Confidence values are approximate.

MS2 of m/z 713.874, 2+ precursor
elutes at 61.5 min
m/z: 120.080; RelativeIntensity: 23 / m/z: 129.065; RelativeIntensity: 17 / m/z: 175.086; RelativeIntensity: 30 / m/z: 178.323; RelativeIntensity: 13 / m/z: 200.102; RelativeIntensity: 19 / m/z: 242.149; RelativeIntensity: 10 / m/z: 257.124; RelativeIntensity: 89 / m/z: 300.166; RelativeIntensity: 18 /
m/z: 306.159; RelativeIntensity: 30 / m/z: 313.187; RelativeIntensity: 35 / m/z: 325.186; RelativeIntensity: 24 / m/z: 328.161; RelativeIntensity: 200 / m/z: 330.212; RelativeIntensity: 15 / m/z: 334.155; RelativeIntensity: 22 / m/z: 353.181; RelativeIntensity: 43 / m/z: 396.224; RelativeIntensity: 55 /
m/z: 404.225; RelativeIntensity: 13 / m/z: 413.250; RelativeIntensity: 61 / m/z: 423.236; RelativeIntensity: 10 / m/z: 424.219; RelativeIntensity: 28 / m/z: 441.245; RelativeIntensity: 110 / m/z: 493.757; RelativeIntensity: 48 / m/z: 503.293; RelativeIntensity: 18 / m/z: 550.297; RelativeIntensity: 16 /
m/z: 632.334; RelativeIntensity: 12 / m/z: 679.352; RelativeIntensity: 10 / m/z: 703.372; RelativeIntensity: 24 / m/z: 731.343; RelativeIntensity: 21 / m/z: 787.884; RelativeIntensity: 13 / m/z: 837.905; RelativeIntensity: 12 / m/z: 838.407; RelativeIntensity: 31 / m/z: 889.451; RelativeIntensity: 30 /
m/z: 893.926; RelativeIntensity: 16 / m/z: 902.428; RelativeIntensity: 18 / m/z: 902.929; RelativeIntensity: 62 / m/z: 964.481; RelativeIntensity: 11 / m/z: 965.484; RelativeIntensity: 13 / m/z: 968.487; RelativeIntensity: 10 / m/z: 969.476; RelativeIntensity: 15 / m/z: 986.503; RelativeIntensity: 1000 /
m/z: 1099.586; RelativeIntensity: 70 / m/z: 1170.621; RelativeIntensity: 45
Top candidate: GAQALPWAEVTQR
Probability: 99%
Elemental formula: C63H99N19O19 | Calculated monoisotopic mass: 1425.7365 Da | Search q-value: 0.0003 | Stretches of unproven order: G1-A2, T11-R13
Identified fragments:
m/z: 120.080; RelativeIntensity: 23; ann: none / m/z: 129.065; RelativeIntensity: 17; ann: b(2) / m/z: 175.086; RelativeIntensity: 30; ann: none / m/z: 178.323; RelativeIntensity: 13; ann: none / m/z: 200.102; RelativeIntensity: 19; ann: int(AQ) / m/z: 242.149; RelativeIntensity: 10; ann: none / m/z: 257.124; RelativeIntensity: 89; ann: b(3) / m/z: 300.166; RelativeIntensity: 18; ann: a(4) /
m/z: 306.159; RelativeIntensity: 30; ann: none / m/z: 313.187; RelativeIntensity: 35; ann: int(QAL) / m/z: 325.186; RelativeIntensity: 24; ann: none / m/z: 328.161; RelativeIntensity: 200; ann: b(4) / m/z: 330.212; RelativeIntensity: 15; ann: none / m/z: 334.155; RelativeIntensity: 22; ann: none / m/z: 353.181; RelativeIntensity: 43; ann: none / m/z: 396.224; RelativeIntensity: 55; ann: none /
m/z: 404.225; RelativeIntensity: 13; ann: y(3) / m/z: 413.250; RelativeIntensity: 61; ann: a(5) / m/z: 423.236; RelativeIntensity: 10; ann: b(5)-18 / m/z: 424.219; RelativeIntensity: 28; ann: b(5)-17 / m/z: 441.245; RelativeIntensity: 110; ann: b(5) / m/z: 493.757; RelativeIntensity: 48; ann: y(8)^2 / m/z: 503.293; RelativeIntensity: 18; ann: y(4) / m/z: 550.297; RelativeIntensity: 16; ann: y(9)^2 /
m/z: 632.334; RelativeIntensity: 12; ann: y(5) / m/z: 679.352; RelativeIntensity: 10; ann: none / m/z: 703.372; RelativeIntensity: 24; ann: y(6) / m/z: 731.343; RelativeIntensity: 21; ann: none / m/z: 787.884; RelativeIntensity: 13; ann: none / m/z: 837.905; RelativeIntensity: 12; ann: none / m/z: 838.407; RelativeIntensity: 31; ann: none / m/z: 889.451; RelativeIntensity: 30; ann: y(7) /
m/z: 893.926; RelativeIntensity: 16; ann: none / m/z: 902.428; RelativeIntensity: 18; ann: none / m/z: 902.929; RelativeIntensity: 62; ann: none / m/z: 964.481; RelativeIntensity: 11; ann: none / m/z: 965.484; RelativeIntensity: 13; ann: none / m/z: 968.487; RelativeIntensity: 10; ann: y(8)-18 / m/z: 969.476; RelativeIntensity: 15; ann: y(8)-17 / m/z: 986.503; RelativeIntensity: 1000; ann: y(8) /
m/z: 1099.586; RelativeIntensity: 70; ann: y(9) / m/z: 1170.621; RelativeIntensity: 45; ann: y(10)

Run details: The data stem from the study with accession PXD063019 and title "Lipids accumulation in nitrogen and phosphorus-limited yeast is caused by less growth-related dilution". The study's record names Yarrowia lipolytica and Rhodotorula toruloides. Recorded for this sample: strain: IFO0880; material: cells; method: label-free data-dependent acquisition, Orbitrap Fusion Lumos. Enzyme used for proteolysis: trypsin. Fragmentation by HCD.